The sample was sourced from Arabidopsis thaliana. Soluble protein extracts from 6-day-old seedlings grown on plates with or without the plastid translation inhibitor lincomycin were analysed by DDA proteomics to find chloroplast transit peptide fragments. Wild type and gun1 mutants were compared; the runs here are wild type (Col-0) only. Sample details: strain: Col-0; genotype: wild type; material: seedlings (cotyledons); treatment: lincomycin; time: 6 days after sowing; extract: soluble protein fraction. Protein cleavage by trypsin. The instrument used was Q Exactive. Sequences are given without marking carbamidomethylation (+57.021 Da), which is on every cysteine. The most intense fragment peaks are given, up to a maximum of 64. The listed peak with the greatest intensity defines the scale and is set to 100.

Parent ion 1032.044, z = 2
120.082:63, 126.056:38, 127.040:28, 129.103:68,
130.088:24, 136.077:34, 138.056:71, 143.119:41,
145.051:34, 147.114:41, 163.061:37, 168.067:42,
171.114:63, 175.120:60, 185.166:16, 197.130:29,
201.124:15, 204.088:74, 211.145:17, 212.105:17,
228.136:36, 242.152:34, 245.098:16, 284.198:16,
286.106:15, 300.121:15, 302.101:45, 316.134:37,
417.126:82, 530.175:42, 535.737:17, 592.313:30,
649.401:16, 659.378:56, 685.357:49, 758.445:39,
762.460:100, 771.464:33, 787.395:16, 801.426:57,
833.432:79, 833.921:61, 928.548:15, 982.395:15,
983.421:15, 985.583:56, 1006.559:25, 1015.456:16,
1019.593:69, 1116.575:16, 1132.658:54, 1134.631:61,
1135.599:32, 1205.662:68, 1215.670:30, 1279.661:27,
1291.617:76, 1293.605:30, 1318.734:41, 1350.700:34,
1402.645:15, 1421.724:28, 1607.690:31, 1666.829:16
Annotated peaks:
- y16^2+, 833.432
- y1-H2O, 129.103
- imm. F, 120.082
- b2, 171.114
- y16-CH4SO^2+, 801.426
- y10, 985.583
- y6, 659.378
- y11, 1132.658
- y1, 147.114
- a2, 143.119
- y7, 758.445
- int(PM(ox)A), 316.134
- int(GGI), 228.136
- y13, 1350.700
- y14, 1421.724
- y12, 1279.661
- y1-NH3, 130.088
- b3, 284.198
- y9, 928.548
Putative peptide: AVLNPM(ox)AAM(ox)FGGIVGQEVVK (firm)
Modified residues: oxidation on M6 and oxidation on M9; Theoretical neutral mass: 2062.0591 Da; Matched intensity: 34%; Bond coverage: 12 of 19; Observed mass: 2062.073 Da